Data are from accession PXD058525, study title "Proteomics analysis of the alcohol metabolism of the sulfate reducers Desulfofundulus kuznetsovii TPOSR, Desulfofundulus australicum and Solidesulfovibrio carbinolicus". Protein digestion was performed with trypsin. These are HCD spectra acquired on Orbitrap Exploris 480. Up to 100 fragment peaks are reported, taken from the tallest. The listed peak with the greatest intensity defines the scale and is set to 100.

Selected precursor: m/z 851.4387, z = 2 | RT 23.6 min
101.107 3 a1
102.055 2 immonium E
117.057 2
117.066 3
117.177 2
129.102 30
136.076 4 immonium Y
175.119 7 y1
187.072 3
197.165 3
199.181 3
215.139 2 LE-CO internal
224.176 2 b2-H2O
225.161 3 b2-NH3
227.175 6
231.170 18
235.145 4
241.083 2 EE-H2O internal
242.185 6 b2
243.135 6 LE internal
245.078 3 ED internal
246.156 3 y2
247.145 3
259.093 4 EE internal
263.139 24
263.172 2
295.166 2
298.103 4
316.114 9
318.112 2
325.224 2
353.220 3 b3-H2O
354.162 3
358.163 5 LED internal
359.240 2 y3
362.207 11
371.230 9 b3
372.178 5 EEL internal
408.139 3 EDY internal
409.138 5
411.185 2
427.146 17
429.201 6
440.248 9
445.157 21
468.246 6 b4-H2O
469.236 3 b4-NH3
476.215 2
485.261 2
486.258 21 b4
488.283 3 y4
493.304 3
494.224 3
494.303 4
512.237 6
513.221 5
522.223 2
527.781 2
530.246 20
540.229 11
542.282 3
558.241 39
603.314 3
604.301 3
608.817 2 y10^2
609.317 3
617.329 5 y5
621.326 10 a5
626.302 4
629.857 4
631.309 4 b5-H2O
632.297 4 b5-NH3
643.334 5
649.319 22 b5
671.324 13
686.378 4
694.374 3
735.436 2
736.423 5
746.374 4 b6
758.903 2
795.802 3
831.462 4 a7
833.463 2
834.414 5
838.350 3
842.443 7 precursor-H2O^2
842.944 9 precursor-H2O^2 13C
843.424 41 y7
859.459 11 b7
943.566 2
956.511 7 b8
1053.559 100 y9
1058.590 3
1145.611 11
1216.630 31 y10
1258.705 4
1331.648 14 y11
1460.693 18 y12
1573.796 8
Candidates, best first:
- KLEDYPLPEEELAR: very high
PTMs: none | Molecular formula: C76H120N18O26 | Calculated mass: 1700.8621 Da | Precursor error: +0.4 ppm | Explained intensity: 51% | Backbone bonds with an ion: 12 of 13 | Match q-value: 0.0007 | Residues the ladder does not order: K1-L2